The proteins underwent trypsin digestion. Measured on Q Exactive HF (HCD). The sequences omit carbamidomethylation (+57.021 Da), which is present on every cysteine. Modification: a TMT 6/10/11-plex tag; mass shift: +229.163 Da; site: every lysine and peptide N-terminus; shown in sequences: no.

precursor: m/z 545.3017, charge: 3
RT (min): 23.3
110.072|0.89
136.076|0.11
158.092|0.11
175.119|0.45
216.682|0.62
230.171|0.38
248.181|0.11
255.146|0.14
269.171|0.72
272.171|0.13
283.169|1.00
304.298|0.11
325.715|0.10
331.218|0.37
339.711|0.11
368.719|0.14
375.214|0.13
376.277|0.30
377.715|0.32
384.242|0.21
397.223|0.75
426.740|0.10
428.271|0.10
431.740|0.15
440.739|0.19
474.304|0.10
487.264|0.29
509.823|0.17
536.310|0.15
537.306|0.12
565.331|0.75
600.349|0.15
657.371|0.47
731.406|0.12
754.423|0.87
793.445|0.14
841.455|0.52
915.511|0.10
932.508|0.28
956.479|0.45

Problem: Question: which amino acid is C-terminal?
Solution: It is arginine (R).

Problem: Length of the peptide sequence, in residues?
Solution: A total of 13 residues.

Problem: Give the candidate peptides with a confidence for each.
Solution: TPHLDSPGISQPR
Reliability: 0.99

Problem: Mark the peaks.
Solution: [(175.119, "y(1)"), (272.171, "y(2)"), (487.264, "y(4)"), (600.349, "y(5)"), (657.371, "y(6)"), (754.423, "y(7)"), (377.715, "y(7)(2+)"), (841.455, "y(8)"), (956.479, "y(9)"), (331.218, "b(1)"), (428.271, "b(2)"), (565.331, "b(3)"), (283.169, "b(3)(2+)"), (339.711, "b(4)(2+)"), (793.445, "b(5)"), (397.223, "b(5)(2+)"), (440.739, "b(6)(2+)"), (158.092, "y(1)-NH3"), (255.146, "y(2)-NH3"), (431.740, "b(6)-H2O(2+)"), (110.072, "imm H"), (230.171, "tag ion")]

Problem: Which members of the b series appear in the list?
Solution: b1, b2, b3, b4, b5 and b6.

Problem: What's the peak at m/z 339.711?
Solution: The m/z 339.711 peak is b(4)(2+), meaning the first 4 residues (TPHL), charge 2+.